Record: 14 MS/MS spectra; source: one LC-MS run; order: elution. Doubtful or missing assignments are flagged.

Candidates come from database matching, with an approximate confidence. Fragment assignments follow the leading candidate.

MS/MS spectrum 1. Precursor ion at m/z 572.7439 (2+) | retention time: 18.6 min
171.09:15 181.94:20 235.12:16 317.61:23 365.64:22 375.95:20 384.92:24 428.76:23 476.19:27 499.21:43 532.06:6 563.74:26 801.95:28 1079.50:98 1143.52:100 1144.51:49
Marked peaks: no assignments
Plausible peptides: unidentified

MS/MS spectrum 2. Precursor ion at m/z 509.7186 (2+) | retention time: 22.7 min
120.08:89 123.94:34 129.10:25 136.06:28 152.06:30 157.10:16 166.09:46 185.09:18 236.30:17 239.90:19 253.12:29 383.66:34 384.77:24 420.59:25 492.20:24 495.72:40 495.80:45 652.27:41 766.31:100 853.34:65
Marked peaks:
mz,ion
120.08,imm(F)
157.10,a2
166.09,y1
185.09,b2
253.12,y2
383.66,b7²⁺
652.27,b6
766.31,b7
853.34,b8
Plausible peptides:
  SPDHTNNSF - 0.85
Monoisotopic mass: 1017.4152 Da; Bonds covered: 4 of 8

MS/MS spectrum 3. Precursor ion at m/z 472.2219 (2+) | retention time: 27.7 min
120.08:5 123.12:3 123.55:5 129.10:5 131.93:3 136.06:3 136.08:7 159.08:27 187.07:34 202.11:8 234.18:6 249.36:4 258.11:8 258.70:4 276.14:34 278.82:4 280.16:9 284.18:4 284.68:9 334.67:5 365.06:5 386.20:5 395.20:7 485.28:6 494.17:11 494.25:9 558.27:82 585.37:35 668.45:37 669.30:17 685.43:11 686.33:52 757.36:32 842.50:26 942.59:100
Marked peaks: no assignments
Plausible peptides: no reliable match

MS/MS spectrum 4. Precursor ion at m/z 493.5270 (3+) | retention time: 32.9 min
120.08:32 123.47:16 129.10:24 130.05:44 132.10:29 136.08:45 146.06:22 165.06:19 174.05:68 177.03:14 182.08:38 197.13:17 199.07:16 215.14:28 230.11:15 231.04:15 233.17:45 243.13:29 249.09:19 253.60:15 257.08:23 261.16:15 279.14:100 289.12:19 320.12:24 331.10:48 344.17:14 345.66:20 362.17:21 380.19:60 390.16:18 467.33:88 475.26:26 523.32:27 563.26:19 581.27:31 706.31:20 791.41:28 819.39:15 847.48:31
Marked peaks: no assignments
Plausible peptides: unassigned

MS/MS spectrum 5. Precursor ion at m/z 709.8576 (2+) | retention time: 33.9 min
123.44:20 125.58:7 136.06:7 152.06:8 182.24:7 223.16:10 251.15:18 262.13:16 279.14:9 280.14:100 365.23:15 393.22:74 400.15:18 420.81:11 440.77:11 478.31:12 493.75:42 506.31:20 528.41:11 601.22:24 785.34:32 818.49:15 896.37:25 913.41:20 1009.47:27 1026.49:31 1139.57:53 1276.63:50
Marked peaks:
mz,ion
223.16,internal HL-CO
251.15,internal HL
262.13,b3-H2O
280.14,b3
393.22,b4
400.15,y3
478.31,a5
506.31,b5
601.22,y5
785.34,y7
818.49,b8
896.37,y8-NH3
913.41,y8
1026.49,y9
1139.57,y10
1276.63,y11
Plausible peptides:
  AAHLIQALSNHED - 0.99
Monoisotopic mass: 1417.6950 Da; Bonds covered: 7 of 12

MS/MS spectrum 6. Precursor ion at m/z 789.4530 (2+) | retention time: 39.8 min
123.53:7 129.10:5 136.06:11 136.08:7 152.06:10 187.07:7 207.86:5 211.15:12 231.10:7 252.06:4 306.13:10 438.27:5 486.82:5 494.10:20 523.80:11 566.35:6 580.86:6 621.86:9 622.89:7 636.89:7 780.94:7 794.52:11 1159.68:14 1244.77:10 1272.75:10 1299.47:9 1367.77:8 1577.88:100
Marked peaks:
mz,ion
136.08,imm(Y)
187.07,y2-H2O
211.15,b2
306.13,y3
636.89,b11²⁺
780.94,parent-NH3²⁺
794.52,b7
1159.68,b10
1244.77,a11
1272.75,b11
1367.77,y12
Plausible peptides:
  LPVSRIKTYTITEG - 0.85
Monoisotopic mass: 1576.8825 Da; Bonds covered: 4 of 13

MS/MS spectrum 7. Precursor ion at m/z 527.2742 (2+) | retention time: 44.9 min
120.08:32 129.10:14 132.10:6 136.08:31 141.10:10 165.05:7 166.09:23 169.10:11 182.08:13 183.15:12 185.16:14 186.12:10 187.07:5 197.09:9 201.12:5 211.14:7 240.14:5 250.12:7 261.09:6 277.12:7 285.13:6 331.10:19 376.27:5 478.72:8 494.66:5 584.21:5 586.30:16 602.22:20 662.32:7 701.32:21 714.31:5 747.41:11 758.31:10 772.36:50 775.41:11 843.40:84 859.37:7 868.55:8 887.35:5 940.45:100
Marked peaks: no assignments
Plausible peptides: none found

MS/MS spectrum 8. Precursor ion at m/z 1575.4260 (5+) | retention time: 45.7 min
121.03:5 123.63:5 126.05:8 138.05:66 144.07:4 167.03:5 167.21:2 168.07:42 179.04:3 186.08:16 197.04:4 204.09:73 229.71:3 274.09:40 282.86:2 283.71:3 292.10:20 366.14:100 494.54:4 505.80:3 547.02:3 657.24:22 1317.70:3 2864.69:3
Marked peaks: no assignments
Plausible peptides: none found

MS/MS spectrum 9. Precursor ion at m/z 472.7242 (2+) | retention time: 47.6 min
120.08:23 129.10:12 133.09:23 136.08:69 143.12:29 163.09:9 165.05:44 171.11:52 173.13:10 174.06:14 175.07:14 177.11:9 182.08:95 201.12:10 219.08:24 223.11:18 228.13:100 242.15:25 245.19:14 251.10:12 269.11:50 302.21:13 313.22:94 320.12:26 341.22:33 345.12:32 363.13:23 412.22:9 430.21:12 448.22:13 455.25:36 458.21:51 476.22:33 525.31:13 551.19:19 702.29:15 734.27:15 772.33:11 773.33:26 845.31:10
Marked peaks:
mz,ion
136.08,imm(Y)
182.08,y1
219.08,b2
251.10,y2-H2O
269.11,y2
345.12,b4-H2O
363.13,b4
412.22,b5-CH4SO
448.22,a5
458.21,b5-H2O
476.22,b5
525.31,b6-CH4SO
Plausible peptides:
  M[Oxidation]AGSIISSY - 0.95
Monoisotopic mass: 943.4321 Da; Bonds covered: 5 of 8

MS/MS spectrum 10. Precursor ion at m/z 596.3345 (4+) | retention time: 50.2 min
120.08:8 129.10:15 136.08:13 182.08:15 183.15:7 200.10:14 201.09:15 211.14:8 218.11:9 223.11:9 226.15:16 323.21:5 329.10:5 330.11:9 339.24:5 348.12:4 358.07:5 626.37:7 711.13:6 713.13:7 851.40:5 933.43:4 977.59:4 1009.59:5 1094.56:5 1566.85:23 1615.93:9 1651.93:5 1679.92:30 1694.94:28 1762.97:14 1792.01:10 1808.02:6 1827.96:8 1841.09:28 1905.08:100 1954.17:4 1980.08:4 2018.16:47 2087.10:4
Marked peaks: no assignments
Plausible peptides: unknown

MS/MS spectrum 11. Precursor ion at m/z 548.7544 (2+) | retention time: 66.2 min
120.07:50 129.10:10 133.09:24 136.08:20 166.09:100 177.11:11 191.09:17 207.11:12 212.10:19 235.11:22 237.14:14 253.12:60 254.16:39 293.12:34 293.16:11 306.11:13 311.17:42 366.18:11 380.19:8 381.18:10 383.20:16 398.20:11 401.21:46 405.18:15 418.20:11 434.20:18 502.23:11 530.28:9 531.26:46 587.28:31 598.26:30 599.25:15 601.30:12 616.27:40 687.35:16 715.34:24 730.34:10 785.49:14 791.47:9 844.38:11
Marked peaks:
mz,ion
166.09,y1
253.12,y2
306.11,internal GTM[Oxidation]
531.26,b5
687.35,a7
715.34,b7
844.38,b8
Plausible peptides:
  KPGTM[Oxidation]SPESF - 0.75

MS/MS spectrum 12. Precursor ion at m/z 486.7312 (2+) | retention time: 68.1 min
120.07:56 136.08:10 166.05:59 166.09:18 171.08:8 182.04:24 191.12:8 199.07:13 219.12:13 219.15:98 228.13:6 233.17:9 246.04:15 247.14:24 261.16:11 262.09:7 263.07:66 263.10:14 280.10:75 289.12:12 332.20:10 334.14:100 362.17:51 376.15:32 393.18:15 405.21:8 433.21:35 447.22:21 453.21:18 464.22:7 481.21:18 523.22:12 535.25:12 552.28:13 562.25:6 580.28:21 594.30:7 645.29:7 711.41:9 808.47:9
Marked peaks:
mz,ion
166.05,y1
219.15,a2
228.13,internal LN
233.17,internal FL-CO
247.14,b2
261.16,internal FL
262.09,y2-H2O
263.07,y2-NH3
263.10,internal FD
280.10,y2
332.20,internal AFL
334.14,internal FDA
362.17,b3
376.15,y3-NH3
393.18,y3
405.21,a4
433.21,b4
447.22,internal DAFL
481.21,internal FDAF
523.22,y4-NH3
552.28,a5
580.28,b5
Plausible peptides:
  VFDAFLNM[Oxidation] - 0.98
Monoisotopic mass: 971.4423 Da; Bonds covered: 6 of 7

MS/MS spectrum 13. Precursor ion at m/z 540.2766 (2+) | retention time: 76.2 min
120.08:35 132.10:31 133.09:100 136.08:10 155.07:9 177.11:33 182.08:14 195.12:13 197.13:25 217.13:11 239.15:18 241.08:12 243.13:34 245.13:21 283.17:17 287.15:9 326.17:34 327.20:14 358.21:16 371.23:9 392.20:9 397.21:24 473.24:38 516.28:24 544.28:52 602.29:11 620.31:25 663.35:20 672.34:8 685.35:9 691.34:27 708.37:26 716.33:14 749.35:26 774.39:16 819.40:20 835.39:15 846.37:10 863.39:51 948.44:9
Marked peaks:
mz,ion
132.10,y1
217.13,a2
243.13,y2-H2O
245.13,b2
326.17,internal PLD
358.21,b3
397.21,internal PLDA
473.24,b4
516.28,a5
544.28,b5
663.35,a6
672.34,internal PLDAFQ
691.34,b6
819.40,b7
948.44,b8
Plausible peptides:
  FPLDAFQEI - 0.95
Monoisotopic mass: 1078.5335 Da; Bonds covered: 7 of 8

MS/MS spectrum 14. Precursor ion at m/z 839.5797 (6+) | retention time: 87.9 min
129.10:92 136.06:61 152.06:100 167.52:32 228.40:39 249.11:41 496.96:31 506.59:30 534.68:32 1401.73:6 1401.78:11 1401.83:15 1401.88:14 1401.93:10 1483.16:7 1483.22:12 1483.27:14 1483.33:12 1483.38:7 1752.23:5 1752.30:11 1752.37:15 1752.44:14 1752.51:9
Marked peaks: no assignments
Plausible peptides: not identified

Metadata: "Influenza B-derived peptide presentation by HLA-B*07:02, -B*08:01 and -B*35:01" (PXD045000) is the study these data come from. organism=Homo sapiens. The sample: strain: C1R.B*35:01; material: B-lymphoblastoid cells; genotype: transfected with HLA-B*35:01; treatment: uninfected; extract: HLA class I peptides immunopurified with W6/32 antibody; fraction: pool 7. No protease digestion was performed before the peptides were measured. Analysis was carried out on Q Exactive.